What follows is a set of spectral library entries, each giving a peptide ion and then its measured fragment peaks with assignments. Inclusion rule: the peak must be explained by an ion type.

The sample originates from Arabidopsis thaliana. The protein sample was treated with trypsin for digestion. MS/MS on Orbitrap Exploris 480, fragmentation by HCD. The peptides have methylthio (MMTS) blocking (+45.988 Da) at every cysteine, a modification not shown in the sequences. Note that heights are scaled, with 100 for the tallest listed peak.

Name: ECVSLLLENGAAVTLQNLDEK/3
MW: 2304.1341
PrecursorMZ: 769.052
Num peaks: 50
129.1021 11 y1-H2O
130.0864 8 y1-NH3
147.1130 18 y1
172.0719 10 internal-NG
173.1286 11 internal-SL-CO
183.1130 5 internal-SL-H2O
187.1443 13 internal-TL-CO
199.1809 6 internal-LL-CO
201.1234 14 internal-SL
215.1398 8 internal-TL
226.0827 8 internal-EN-H2O
227.1758 13 internal-LL
242.1505 11 internal-LQ
243.1094 15 internal-QN
243.1344 15 internal-LE
244.0930 8 internal-EN
245.0769 5 internal-DE
251.0530 17 a2
258.1456 12 y2-H2O
261.0356 6 b2-H2O
276.1559 15 y2
279.0473 36 b2
301.1135 7 internal-ENG
314.1469 5 internal-NGAA
314.2077 12 internal-SLL
343.2000 6 internal-TLQ
356.1931 9 internal-LQN
356.2191 8 internal-LLE
360.1055 11 b3-H2O
378.1174 8 b3
391.1829 17 y3
447.1376 19 b4-H2O
504.2668 10 y4
560.2197 21 b5-H2O
578.2338 10 b5
618.3105 38 y5
663.3239 5 a6
673.3065 17 b6-H2O
691.3166 19 b6
728.3577 10 y6-H2O
729.3434 24 y6-NH3
746.3687 38 y6
804.4052 7 b7
859.4537 49 y7
960.5005 100 y8
1059.5675 42 y9
1104.5107 10 b10
1130.6097 41 y10
1258.6638 11 y12
1372.7157 7 y13
Posterior probability: 99%